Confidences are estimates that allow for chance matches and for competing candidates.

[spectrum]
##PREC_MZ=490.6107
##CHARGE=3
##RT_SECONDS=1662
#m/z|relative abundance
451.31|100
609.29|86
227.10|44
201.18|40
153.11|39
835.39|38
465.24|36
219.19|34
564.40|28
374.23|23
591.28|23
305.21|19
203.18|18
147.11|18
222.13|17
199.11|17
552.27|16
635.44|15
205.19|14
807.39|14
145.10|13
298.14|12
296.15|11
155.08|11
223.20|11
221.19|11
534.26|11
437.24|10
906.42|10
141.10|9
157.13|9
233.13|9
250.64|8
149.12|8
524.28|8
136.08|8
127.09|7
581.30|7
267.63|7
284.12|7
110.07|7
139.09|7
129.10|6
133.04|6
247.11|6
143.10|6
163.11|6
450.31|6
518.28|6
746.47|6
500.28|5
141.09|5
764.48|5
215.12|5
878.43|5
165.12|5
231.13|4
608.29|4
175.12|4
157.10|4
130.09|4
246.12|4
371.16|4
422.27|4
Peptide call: [iTRAQ8plex]-C[Carbamidomethyl]SGPEALK[iTRAQ8plex]
Estimated confidence: 99%
Modifications: an iTRAQ 8-plex tag on the N-terminus, carbamidomethylation on C1 and an iTRAQ 8-plex tag on K8
Monoisotopic mass: 1468.8169 Da
Precursor error: -4.5 ppm
Intensity explained: 60%
Observed mass: 1468.810 Da
Explained peaks: [(451.31, "y1"), (564.40, "y2"), (635.44, "y3"), (764.48, "y4"), (465.24, "b1"), (552.27, "b2"), (609.29, "b3"), (835.39, "b5"), (906.42, "b6"), (746.47, "y4-H2O"), (374.23, "y4-NH3²⁺"), (422.27, "y5-H2O²⁺"), (534.26, "b2-H2O"), (591.28, "b3-H2O"), (437.24, "a1"), (524.28, "a2"), (581.30, "a3"), (807.39, "a5"), (878.43, "a6"), (127.09, "GP-CO internal"), (155.08, "GP internal"), (199.11, "PE-CO internal"), (227.10, "PE internal"), (284.12, "GPE internal"), (298.14, "PEA internal"), (133.04, "Imm-C(cam)"), (305.21, "whole tag")]

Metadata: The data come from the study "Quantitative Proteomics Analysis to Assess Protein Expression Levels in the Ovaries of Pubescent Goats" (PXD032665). The sample was taken from Capra hircus. The proteins were cleaved with trypsin. Data acquired on Q Exactive HF.